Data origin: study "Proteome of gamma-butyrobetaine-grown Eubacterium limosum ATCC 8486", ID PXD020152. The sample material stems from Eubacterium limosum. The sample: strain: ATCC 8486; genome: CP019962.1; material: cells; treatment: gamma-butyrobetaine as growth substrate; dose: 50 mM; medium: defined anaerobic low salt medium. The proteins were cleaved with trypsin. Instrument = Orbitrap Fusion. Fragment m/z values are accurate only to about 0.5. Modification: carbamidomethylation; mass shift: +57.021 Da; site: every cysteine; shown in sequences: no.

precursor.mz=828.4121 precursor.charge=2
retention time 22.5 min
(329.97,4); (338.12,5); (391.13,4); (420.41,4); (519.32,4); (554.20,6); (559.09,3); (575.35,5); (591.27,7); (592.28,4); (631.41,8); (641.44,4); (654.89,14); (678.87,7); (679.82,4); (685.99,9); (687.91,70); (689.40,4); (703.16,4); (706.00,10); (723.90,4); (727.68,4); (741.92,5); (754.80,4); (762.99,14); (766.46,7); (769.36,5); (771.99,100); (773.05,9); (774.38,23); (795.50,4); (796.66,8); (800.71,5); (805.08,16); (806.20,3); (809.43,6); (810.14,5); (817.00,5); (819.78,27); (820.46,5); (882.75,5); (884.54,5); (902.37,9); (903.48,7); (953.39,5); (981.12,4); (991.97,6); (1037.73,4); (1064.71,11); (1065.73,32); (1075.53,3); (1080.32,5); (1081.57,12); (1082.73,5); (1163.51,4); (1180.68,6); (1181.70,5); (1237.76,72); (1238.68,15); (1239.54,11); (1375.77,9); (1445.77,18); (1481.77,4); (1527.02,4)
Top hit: IPAHGDYQAQTGLER (confidence 0.99)
PTMs: none; Molecular formula: C71H110N22O24; Calculated mass: 1654.8063 Da; Bonds covered: 11 of 14; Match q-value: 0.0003; Order not fixed by the main ion series: T11-E14
Assignments:
- a4, 391.13
- y5, 575.35
- b6, 591.27
- y12^2, 687.91
- y14-H2O^2, 762.99
- y14^2, 771.99
- y7, 774.38
- y8-H2O, 884.54
- y8, 902.37
- b9, 953.39
- y9, 1065.73
- b10, 1081.57
- b10 iso1, 1082.73
- y10-NH3, 1163.51
- y10, 1180.68
- y10 iso1, 1181.70
- y11, 1237.76
- y11 iso1, 1238.68
- y13, 1445.77
- b14, 1481.77